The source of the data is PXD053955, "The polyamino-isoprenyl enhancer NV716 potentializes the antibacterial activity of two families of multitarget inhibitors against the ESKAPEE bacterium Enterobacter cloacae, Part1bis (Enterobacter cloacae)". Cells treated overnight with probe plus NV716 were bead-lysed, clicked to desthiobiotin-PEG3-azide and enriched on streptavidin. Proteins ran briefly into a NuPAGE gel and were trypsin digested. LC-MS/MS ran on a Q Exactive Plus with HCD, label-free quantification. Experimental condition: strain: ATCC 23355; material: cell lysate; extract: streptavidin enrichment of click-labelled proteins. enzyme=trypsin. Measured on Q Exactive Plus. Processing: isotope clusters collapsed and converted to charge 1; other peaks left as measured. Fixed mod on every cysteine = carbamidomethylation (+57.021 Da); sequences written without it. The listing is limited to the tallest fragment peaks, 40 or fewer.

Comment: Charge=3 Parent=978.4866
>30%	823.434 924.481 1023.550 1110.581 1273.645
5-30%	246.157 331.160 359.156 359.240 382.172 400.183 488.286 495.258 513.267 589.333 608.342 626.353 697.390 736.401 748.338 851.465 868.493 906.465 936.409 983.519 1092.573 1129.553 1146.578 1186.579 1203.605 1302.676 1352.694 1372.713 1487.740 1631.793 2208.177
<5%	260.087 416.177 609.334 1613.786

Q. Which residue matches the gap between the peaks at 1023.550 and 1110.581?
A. Gap of 87.031 observed, consistent with residue mass 87.032 for serine (S).

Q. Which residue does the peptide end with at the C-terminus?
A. R = arginine.

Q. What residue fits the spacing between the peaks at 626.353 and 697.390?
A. Gap of 71.037 observed, consistent with residue mass 71.037 for alanine (A).

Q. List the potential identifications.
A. {"EAAQILAK[Carbamyl]DYGVGSDVYSVTSFTELAR": "probable"}

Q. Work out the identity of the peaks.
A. y2+ at 246.157, y3+ at 359.240, y4+ at 488.286, y5+ at 589.333, y6+ at 736.401, y7+ at 823.434, y8+ at 924.481, y9+ at 1023.550, y10+ at 1110.581, y11+ at 1273.645, y12+ at 1372.713, y13+ at 1487.740, y15+ at 1631.793, b4+ at 400.183, b5+ at 513.267, b6+ at 626.353, b7+ at 697.390, b8+ at 868.493, b9+ at 983.519, b10+ at 1146.578, b11+ at 1203.605, b12+ at 1302.676, y8-H2O+ at 906.465, y10-H2O+ at 1092.573, y15-H2O+ at 1613.786, b4-H2O+ at 382.172, b5-H2O+ at 495.258, b6-H2O+ at 608.342, b8-NH3+ at 851.465, b10-NH3+ at 1129.553, b11-NH3+ at 1186.579, int. GSD at 260.087, int. VGSD at 359.156

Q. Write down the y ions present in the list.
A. y2, y3, y4, y5, y6, y7, y8, y9, y10, y11, y12, y13 and y15.